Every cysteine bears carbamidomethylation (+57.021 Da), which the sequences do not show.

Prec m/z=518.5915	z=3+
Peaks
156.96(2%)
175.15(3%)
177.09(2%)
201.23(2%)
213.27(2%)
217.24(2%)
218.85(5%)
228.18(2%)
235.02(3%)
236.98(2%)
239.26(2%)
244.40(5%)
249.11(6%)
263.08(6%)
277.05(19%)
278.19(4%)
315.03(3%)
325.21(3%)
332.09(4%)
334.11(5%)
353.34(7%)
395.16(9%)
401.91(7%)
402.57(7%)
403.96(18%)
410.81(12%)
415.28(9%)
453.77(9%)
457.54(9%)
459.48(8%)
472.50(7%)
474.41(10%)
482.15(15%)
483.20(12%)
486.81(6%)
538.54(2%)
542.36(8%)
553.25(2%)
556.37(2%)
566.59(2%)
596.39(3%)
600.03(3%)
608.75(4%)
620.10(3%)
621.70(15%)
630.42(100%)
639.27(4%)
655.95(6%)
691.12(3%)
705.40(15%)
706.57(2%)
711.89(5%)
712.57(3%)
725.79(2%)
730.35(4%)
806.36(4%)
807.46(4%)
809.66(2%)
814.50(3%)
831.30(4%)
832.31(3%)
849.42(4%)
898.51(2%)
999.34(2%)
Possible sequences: {"IYGGADNGTYVQAPK": "99%"}
Theoretical neutral mass: 1552.7522 Da; Mass error: +0.3 ppm; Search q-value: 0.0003; Protein match: Methyl-accepting chemotaxis protein McpB (mcpB, P39215); Protein's organism: Bacillus subtilis; Stretches of unproven order: I1-Y2, G4-G8, Q12-A13, P14-K15
Interpreted peaks: 249.11 = a2, 277.05 = b2, 334.11 = b3, 395.16 = y7-H2O++ or y7-NH3++, 403.96 = y7++, 542.36 = y5, 556.37 = b11++, 630.42 = y13-H2O++, 639.27 = y13++, 655.95 = b13++, 705.40 = y6, 706.57 = y6 isotope, 730.35 = b8-H2O, 806.36 = y7, 849.42 = b9

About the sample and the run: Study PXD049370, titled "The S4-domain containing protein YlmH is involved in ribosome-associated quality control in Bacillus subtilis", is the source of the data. Source organism: Bacillus subtilis subsp. subtilis str. 168. Conditions of this sample: strain: 168; material: cells; medium: LB; extract: anti-FLAG affinity pull-down, in-gel tryptic digest. Proteolysis: trypsin. Spectra were acquired on Q Exactive Plus. Fragment m/z values are accurate only to about 0.5.